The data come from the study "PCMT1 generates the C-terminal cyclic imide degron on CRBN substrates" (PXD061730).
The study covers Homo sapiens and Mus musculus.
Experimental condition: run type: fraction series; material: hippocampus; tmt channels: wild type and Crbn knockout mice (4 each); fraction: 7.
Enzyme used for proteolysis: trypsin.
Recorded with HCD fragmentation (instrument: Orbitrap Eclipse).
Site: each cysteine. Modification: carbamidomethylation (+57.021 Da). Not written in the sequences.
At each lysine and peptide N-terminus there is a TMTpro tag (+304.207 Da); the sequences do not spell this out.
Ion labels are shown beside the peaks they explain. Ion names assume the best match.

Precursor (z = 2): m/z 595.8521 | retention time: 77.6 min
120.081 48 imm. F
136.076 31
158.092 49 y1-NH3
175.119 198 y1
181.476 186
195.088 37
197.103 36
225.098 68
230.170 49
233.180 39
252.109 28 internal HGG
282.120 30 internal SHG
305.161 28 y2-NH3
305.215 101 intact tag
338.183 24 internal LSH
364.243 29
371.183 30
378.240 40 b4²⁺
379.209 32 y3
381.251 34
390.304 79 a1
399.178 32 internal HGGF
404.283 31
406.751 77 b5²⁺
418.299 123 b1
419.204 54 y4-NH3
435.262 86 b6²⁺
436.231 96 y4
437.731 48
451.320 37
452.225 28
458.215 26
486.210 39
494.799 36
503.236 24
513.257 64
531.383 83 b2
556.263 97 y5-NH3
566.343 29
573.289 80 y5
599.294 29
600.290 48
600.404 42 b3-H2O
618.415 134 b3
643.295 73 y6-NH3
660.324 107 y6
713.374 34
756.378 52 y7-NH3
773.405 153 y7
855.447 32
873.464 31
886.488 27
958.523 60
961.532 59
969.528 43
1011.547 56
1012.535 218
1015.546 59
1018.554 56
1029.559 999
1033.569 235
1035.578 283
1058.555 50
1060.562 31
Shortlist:
  ILSHGGFR | 0.99
Modifications: only the fixed ones | Formula: C48[13C]7H88N14[15N]2O13 | Bonds covered: 7 of 7 | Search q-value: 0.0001 | Protein: Interleukin enhancer-binding factor 2 (ILF2, Q12905) | Species: Homo sapiens | Residues the ladder does not order: none